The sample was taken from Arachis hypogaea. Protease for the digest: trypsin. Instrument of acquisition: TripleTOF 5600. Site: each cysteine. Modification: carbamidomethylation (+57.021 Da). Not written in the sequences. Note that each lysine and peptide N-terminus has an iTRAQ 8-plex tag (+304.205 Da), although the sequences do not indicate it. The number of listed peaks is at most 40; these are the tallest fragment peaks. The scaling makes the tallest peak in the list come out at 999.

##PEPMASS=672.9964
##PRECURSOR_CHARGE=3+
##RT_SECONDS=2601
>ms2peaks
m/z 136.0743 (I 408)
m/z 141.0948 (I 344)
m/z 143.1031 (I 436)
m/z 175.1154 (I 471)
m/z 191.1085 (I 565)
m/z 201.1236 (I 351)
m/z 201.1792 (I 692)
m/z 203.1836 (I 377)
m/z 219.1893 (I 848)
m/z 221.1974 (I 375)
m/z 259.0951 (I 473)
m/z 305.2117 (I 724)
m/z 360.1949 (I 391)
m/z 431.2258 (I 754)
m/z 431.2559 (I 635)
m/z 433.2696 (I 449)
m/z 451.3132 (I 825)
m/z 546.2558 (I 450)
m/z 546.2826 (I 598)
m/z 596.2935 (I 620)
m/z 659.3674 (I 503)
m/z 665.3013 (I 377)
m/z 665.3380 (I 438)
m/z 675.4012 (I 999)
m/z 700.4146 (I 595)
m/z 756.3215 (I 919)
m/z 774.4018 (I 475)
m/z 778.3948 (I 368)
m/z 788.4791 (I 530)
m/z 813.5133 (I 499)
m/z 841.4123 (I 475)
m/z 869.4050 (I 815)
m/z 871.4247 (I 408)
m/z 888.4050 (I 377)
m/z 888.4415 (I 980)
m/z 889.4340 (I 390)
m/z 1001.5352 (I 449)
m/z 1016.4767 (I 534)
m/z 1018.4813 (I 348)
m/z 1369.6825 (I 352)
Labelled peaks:
ion	m/z
y4	360.1949
y6 +DA	546.2558
y9 +NDL	888.4050
b2 +MC	596.2935
b3 +C	756.3215
b4 +L	869.4050
b5 +F	1016.4767
a4	841.4123
Best candidate: MCCLFINDLDAGAGR
How sure: 99%
Formula: C77[13C]7H137N24[15N]O26S3; Monoisotopic mass: 2015.9534 Da; Mass error: +6.9 ppm; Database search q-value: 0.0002; Observed mass: 2015.967 Da; Order not shown by the fragments: M1-C2, N7-L9, D10-A11, G12-R15